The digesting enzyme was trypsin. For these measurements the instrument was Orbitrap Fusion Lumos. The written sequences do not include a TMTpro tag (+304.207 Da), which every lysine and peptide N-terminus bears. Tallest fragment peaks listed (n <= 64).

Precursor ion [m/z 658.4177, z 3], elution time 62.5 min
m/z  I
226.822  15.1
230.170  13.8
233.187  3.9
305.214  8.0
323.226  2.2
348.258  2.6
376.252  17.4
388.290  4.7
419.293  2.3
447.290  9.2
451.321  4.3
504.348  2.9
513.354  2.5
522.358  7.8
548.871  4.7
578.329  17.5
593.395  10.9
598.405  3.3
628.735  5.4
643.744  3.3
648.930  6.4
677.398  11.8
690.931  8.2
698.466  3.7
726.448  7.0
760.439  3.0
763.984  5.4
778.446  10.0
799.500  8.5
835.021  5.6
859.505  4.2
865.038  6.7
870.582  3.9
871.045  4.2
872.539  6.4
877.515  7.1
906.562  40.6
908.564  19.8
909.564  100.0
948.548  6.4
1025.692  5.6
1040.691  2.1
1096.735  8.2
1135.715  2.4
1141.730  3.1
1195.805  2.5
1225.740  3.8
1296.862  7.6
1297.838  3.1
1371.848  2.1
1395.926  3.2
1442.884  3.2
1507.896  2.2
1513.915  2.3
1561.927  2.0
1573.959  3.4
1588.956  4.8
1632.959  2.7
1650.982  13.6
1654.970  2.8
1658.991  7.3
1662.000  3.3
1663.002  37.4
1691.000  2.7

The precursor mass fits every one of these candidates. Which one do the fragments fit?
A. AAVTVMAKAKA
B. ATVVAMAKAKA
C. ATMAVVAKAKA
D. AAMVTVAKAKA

D, peptide AAMVTVAKAKA. Looking at matched b and y ions, we get 14 for A, 12 for B, 15 for C and 23 for D.

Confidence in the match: very high, 99%
Matched peaks: 522.36 y2; 593.40 y3; 1025.69 y4; 513.35 y4++; 1096.74 y5; 548.87 y5++; 1195.81 y6; 598.41 y6++; 1296.86 y7; 648.93 y7++; 1395.93 y8; 698.47 y8++; 763.98 y9++; 799.50 y10++; 376.25 b1; 447.29 b2; 578.33 b3; 677.40 b4; 778.45 b5; 877.52 b6; 948.55 b7; 690.93 b8++; 726.45 b9++; 504.35 y2-H2O; 760.44 b5-H2O; 859.51 b6-H2O; 348.26 a1; 419.29 a2; 305.21 cleaved tag